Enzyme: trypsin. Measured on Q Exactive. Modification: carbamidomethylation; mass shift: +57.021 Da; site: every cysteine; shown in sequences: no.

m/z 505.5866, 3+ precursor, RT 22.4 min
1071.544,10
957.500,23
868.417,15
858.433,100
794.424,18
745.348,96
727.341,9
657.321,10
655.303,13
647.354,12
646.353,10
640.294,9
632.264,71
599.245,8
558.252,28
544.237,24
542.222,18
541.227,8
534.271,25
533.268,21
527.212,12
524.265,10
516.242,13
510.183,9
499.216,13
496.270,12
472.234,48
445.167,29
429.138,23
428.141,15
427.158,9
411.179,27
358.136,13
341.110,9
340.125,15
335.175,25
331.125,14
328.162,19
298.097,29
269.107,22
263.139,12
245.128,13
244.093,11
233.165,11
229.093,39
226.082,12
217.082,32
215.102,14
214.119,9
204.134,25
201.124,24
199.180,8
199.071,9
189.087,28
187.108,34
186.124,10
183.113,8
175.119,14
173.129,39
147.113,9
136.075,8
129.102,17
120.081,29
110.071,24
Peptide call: ISENNVIICHMGK
Probability: 0.99
Also possible: n/a
Calculated mass: 1513.7381 Da | Error: -0.1 ppm
Peaks accounted for:
110.071 → imm H
129.102 → y1-H2O
147.113 → y1
173.129 → a2
183.113 → b2-H2O
186.124 → y2-H2O
187.108 → y2-NH3
189.087 → SE-CO internal
199.071 → SE-H2O internal
201.124 → b2
204.134 → y2
214.119 → NV internal
217.082 → SE internal
226.082 → EN-H2O internal
229.093 → NN internal
244.093 → EN internal
269.107 → HM internal
298.097 → CH internal
328.162 → NNV internal
331.125 → SEN internal
335.175 → y3
340.125 → ENN-H2O internal
358.136 → ENN internal
411.179 → ICH internal
429.138 → CHM internal
445.167 → SENN internal
472.234 → y4
524.265 → IICH internal
541.227 → b5-NH3
542.222 → ICHM internal
558.252 → b5
632.264 → y5
640.294 → b6-NH3
657.321 → b6
745.348 → y6
858.433 → y7
957.500 → y8
1071.544 → y9